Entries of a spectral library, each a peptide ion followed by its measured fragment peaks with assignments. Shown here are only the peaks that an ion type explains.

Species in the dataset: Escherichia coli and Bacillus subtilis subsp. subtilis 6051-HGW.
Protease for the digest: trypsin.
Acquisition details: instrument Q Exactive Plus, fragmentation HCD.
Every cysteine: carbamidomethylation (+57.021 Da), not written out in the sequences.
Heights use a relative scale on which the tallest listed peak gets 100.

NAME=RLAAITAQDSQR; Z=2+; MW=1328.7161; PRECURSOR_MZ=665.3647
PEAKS
[157.108,8.43] [y1-H2O]
[158.093,21.13] [y1-NH3]
[175.119,80.14] [y1]
[390.209,100.00] [y3]
[525.349,8.65] [b5]
[656.359,6.29] [parent-H2O(2+)]
[656.854,82.75] [parent-NH3(2+)]
[697.427,6.27] [b7]
[940.520,73.82] [b9]
[1060.517,7.76] [y10]
[1155.597,7.61] [b11]
[1173.610,14.19] [y11]
END
Confidence: 0.99

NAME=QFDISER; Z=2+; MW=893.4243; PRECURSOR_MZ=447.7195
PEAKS
[84.045,12.46] [Imm-E-H2O]
[86.097,61.23] [Imm-L/I]
[88.040,8.04] [Imm-D]
[101.071,7.53] [a1]
[102.055,1.71] [Imm-E]
[120.081,15.94] [Imm-F]
[175.119,33.18] [y1]
[201.124,15.28] [IS internal]
[248.139,13.21] [a2]
[258.122,10.85] [b2-H2O]
[259.107,13.90] [b2-NH3]
[276.131,1.97] [b2]
[304.162,7.06] [y2]
[373.147,11.60] [b3-H2O]
[374.134,7.16] [b3-NH3]
[391.193,82.23] [y3]
[438.714,100.00] [parent-H2O(2+)]
[504.278,38.84] [y4]
[619.305,32.76] [y5]
END
Confidence: 0.99